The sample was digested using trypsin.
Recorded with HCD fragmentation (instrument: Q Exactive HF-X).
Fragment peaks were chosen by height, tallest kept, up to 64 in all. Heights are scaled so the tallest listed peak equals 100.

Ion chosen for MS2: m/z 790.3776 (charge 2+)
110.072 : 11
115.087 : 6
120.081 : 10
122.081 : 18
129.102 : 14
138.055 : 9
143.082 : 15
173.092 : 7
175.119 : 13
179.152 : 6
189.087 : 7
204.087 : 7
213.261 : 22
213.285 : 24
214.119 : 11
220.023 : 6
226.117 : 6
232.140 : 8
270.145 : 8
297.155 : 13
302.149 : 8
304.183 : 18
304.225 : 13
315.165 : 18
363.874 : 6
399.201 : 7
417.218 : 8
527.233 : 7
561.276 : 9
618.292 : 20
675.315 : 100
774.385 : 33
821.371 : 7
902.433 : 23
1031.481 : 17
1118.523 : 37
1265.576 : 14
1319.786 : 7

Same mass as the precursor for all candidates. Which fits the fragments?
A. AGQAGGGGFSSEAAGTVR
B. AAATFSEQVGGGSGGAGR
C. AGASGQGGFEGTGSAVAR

Result: B, AAATFSEQVGGGSGGAGR. A count of matched b and y ions gives 1 for A, 14 for B and 1 for C.

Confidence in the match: 0.99
Fragment matches: a2+ at 115.09, immonium F at 120.08, b2+ at 143.08, int. AT at 173.09, y1+ at 175.12, b3+ at 214.12, y2+ at 232.14, b4-H2O+ at 297.16, b4+ at 315.17, y5+ at 417.22, y7+ at 561.28, y8+ at 618.29, y9+ at 675.32, y10+ at 774.39, y11+ at 902.43, y12+ at 1031.48, y13+ at 1118.52, y14+ at 1265.58